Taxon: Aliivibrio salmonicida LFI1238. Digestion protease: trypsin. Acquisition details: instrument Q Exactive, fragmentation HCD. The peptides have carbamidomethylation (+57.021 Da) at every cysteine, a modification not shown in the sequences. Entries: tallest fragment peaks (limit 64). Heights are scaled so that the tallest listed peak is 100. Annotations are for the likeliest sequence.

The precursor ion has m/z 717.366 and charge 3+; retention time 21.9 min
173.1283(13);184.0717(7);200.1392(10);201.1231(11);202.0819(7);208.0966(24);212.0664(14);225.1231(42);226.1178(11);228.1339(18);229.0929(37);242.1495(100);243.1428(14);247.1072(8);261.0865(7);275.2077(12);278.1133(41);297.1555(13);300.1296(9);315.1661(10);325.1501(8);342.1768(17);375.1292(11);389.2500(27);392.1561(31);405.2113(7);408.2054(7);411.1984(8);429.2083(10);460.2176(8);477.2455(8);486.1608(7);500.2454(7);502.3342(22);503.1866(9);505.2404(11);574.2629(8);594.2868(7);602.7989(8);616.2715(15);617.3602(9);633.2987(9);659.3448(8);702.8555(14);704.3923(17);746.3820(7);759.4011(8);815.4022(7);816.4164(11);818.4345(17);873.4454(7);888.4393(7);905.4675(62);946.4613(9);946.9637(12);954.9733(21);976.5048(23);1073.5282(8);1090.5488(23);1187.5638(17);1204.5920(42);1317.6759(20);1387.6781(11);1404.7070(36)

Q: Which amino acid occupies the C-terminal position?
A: That is lysine (K).

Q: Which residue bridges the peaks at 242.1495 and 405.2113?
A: Between the peaks lies a gap of 163.0618, matching tyrosine (Y), for which the residue mass is 163.0633.

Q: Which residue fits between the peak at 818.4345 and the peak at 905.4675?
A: The gap amounts to 87.0330; the matching residue is serine (S) at residue mass 87.0320.

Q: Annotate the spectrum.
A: 275.2077 y2 +KK, 389.2500 y3 +N, 502.3342 y4 +I, 617.3602 y5 +D, 704.3923 y6 +S, 818.4345 y7 +N, 905.4675 y8 +S, 976.5048 y9 +A, 1090.5488 y10 +N, 1204.5920 y11 +N, 602.7989 y11++, 1317.6759 y12 +I, 659.3448 y12++, 1404.7070 y13 +S, 702.8555 y13++, 759.4011 y14++ +L, 816.4164 y15++ +N, 873.4454 y16++ +N, 954.9733 y17++ +Y, 242.1495 b2 +LQ, 405.2113 b3 +Y, 633.2987 b5 +NN, 746.3820 b6 +L, 888.4393 y8-NH3, 1073.5282 y10-NH3, 1187.5638 y11-NH3, 594.2868 y11-NH3++, 1387.6781 y13-NH3, 946.4613 y17-NH3++, 225.1231 b2-NH3, 616.2715 b5-NH3, 815.4022 b7-H2O, 173.1283 LS-CO internal, 184.0717 SN-H2O internal, 200.1392 NL-CO internal, 201.1231 LS internal, 202.0819 SN internal, 228.1339 NL internal, 229.0929 NN internal, 243.1428 NK internal, 278.1133 YN internal, 297.1555 NLS-H2O internal, 300.1296 NNA internal, 315.1661 NLS internal, 342.1768 NNL internal, 392.1561 YNN internal, 429.2083 NNLS internal, 505.2404 YNNL internal, 946.9637 y17-NH3++ M+1

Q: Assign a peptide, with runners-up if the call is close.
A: LQYNNLSINNASNSDINKK (prob. 0.99)

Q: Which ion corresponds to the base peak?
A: Ion b2 is the peak at m/z 242.1495: the first 2 residues (LQ), charge 1+.